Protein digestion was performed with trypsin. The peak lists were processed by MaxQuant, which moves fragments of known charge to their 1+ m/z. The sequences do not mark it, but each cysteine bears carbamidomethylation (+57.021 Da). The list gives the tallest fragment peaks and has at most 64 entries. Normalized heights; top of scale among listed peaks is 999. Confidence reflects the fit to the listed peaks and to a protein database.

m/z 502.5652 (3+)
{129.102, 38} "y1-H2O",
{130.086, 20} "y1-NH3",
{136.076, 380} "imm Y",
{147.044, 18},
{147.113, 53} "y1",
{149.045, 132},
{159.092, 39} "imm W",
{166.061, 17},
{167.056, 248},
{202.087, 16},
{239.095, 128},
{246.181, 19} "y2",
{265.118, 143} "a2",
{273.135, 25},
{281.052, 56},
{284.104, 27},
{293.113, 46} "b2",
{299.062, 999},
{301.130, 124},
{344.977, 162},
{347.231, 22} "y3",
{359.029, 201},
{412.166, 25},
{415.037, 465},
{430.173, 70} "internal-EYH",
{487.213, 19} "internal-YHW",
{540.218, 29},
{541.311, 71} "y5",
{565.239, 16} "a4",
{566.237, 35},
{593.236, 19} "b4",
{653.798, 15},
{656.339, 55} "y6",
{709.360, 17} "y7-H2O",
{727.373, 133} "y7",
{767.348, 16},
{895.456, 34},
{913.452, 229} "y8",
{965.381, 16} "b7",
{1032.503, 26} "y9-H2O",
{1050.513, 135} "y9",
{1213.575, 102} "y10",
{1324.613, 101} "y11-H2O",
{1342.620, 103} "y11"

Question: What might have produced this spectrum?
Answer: YEYHWADGHTVK - 99%